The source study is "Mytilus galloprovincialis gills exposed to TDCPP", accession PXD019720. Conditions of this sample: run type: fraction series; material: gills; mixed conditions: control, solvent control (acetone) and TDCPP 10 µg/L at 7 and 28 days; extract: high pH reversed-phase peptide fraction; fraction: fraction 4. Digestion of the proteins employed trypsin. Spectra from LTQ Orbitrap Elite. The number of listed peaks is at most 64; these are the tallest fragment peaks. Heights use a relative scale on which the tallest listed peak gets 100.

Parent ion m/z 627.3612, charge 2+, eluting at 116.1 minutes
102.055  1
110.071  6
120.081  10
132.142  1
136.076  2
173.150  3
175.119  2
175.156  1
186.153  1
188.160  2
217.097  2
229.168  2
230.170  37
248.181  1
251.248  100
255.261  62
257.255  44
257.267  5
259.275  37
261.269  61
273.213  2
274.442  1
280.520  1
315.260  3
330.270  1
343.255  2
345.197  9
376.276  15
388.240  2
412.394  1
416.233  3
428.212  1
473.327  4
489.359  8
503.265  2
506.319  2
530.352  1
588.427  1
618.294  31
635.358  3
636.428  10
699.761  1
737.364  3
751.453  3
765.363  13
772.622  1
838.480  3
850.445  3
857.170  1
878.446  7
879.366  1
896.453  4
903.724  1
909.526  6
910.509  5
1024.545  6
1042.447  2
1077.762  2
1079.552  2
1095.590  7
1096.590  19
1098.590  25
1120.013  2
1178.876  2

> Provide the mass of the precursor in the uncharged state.
With 1.00728 as the proton mass, (m/z − 1.00728) × 2 = 1252.708 Da.

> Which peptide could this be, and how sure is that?
(tmt)-DASDFLK(tmt)
Reliability: secure

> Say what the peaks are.
imm. F at 120.08, tag ion at 230.17, b1 at 345.20, y1 at 376.28, a2 at 388.24, b2 at 416.23, y2 at 489.36, b3 at 503.27, b4 at 618.29, y3 at 636.43, a5 at 737.36, y4 at 751.45, b5 at 765.36, y5 at 838.48, a6 at 850.45, b6 at 878.45, y6 at 909.53